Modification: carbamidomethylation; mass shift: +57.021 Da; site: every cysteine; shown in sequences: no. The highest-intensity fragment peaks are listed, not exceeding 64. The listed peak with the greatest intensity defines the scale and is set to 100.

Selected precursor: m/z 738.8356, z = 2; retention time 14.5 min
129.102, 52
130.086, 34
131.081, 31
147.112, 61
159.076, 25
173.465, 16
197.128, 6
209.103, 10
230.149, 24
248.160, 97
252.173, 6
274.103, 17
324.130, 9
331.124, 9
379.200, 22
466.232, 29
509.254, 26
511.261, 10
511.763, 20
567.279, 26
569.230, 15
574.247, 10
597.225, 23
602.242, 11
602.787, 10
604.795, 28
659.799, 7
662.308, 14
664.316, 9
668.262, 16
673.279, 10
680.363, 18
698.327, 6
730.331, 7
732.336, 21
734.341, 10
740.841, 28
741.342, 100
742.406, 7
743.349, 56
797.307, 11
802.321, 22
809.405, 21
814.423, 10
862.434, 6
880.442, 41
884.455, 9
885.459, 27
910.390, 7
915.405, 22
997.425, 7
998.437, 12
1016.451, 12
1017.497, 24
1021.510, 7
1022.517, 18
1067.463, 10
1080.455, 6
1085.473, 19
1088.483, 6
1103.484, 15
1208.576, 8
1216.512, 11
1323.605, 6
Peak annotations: 147.112 y1 +K | 248.160 y2 +T | 379.200 y3 +M | 466.232 y4 +S | 567.279 y5 +T | 680.363 y6 +L | 809.405 y7 +E | 880.442 y8 +A | 1017.497 y9 +H | 509.254 y9²⁺ | 659.799 y12²⁺ +DGE | 159.076 b2 +SA | 274.103 b3 +D | 331.124 b4 +G | 597.225 b6 +EH | 668.262 b7 +A | 797.307 b8 +E | 910.390 b9 +L | 129.102 y1-H2O | 130.086 y1-NH3 | 230.149 y2-H2O | 862.434 y8-H2O | 1080.455 b11-H2O | 131.081 a2 | 569.230 a6 | 209.103 internal HA | 324.130 internal GEH
Possible identities:
1. SADGEHAELTSMTK, probability 99%
Chemical formula: C59H97N17O25S; Theoretical neutral mass: 1475.6562 Da; Mass error: +0.3 ppm; Backbone bonds with an ion: 12 of 13; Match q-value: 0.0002; Observed mass: 1475.657 Da; Order not fixed by the main ion series: S1-A2

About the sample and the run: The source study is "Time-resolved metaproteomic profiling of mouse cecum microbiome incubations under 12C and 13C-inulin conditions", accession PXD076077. Peptides were generated by digestion with trypsin. Instrument and fragmentation method: Orbitrap Fusion, HCD.